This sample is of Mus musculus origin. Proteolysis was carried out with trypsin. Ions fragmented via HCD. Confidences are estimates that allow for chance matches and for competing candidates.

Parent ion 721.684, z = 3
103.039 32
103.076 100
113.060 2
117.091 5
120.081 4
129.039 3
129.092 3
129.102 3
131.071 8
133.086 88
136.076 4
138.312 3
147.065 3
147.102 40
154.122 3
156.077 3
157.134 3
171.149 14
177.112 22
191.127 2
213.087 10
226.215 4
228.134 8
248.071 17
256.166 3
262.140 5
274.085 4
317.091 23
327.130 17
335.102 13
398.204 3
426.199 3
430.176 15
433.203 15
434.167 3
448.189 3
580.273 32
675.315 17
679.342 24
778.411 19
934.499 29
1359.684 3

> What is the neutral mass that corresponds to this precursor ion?
2162.030 Da, i.e. (m/z − 1.00728) × 3.

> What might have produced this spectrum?
[+43.0058]-GM[+15.9949]SLNLEPDNVGVVVFGNDK
Reliability: 90%

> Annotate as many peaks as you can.
y2 = 262.140, y4 = 433.203, y5 = 580.273, y6 = 679.342, y7 = 778.411, y9 = 934.499, y13 = 1359.684, b2 = 248.071, b3 = 335.102, b4 = 448.189, b6 = 675.315, y1-H2O = 129.102, b3-H2O = 317.091, b4-H2O = 430.176, int(VGV) = 256.166, int(PDN) = 327.130, int(PDNV) = 426.199, int(FGND) = 434.167, imm(F) = 120.081

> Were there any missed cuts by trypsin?
No missed sites.

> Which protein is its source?
ATP synthase F(1) complex subunit alpha, mitochondrial (Atp5f1a, Q03265), residues 104 to 123.